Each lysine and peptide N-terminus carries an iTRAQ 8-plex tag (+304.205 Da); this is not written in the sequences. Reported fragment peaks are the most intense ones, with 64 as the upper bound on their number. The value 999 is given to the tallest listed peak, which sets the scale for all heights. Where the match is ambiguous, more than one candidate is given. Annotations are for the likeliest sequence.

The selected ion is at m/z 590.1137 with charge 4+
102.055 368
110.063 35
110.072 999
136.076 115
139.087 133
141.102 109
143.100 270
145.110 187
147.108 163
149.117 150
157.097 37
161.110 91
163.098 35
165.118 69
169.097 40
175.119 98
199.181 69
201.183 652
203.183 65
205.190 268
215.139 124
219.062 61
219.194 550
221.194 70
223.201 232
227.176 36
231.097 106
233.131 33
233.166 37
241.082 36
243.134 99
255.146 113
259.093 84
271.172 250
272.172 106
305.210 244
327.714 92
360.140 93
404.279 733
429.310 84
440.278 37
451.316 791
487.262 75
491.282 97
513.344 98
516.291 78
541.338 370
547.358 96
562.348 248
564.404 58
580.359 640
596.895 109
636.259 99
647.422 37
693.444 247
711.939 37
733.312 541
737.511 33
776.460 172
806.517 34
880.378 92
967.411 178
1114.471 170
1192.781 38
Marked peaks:
- y1 +K, 451.316
- y2 +E, 580.359
- y3 +L, 693.444
- y4 +L, 806.517
- b1 +K, 737.511
- b5²⁺, 547.358
- b6 +V, 1192.781
- b6²⁺, 596.895
- b7²⁺ +T, 647.422
- b8²⁺ +E, 711.939
- b9²⁺ +E, 776.460
- y2-H2O, 562.348
- internal TEE, 360.140
- imm. E, 102.055
- intact tag, 305.210
Rank 1: KLATAVTEELLEK
Reliability: 0.99
Mods: only the fixed ones; Explained intensity: 28%; Bonds covered: 9 of 12; Measured neutral mass: 2356.426 Da; Order not fixed by the main ion series: L2-A5

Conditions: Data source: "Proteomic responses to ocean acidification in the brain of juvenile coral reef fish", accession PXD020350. The sample was prepared from Acanthochromis polyacanthus. Sample details: material: whole brain; time: juvenile, 5 weeks old; extract: protein, tryptic peptides, SCX fractionated; mixed channels: control and elevated CO2 (short-term, long-term, inter-generational) for sensitive and tolerant parental phenotypes. The digestion used trypsin. Instrument used: Q Exactive HF.